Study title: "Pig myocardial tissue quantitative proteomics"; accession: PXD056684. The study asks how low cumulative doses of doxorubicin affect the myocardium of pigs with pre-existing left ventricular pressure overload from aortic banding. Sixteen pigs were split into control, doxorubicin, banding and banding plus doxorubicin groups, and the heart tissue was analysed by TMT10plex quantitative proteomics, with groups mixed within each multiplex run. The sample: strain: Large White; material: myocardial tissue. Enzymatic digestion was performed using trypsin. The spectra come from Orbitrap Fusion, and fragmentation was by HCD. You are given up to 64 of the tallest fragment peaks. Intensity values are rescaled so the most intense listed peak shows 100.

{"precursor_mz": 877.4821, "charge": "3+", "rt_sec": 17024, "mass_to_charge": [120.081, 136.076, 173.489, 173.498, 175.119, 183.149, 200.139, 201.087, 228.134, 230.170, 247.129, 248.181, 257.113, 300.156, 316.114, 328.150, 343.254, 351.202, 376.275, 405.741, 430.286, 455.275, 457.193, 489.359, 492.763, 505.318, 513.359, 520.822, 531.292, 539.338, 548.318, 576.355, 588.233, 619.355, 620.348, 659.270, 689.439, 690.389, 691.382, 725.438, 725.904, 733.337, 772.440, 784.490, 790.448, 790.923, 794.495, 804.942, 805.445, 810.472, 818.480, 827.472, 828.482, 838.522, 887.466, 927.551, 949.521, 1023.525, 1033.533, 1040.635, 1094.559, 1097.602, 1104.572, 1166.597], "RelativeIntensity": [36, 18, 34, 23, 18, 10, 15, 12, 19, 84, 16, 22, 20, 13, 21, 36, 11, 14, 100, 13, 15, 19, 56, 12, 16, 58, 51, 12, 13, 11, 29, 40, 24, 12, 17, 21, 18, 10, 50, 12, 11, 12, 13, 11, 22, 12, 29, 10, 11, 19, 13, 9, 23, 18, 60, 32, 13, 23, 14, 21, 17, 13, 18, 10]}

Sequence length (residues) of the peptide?
Residues: 21.

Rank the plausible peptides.
[TMT6plex]-LGIPMSVLMGANIANEVADEK[TMT6plex]
Certainty: 0.99

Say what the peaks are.
230.170 is cleaved tag, 300.156 is int. EVA, 316.114 is int. ADE, 343.254 is b1, 376.275 is y1, 505.318 is y2, 513.359 is b3, 620.348 is y3, 691.382 is y4, 772.440 is y5-H2O, 790.448 is y5, 810.472 is b6-H2O, 828.482 is b6, 927.551 is b7, 1033.533 is y7, 1040.635 is b8, 1104.572 is y8

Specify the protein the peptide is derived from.
Glycerol-3-phosphate dehydrogenase [NAD(+)] (GPD1, A0A8D0QB15), residues 195 to 215; it is shared, with other genes numbering 5.

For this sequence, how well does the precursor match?
The calculated value is m/z 877.4814, and the resulting error is +0.8 ppm.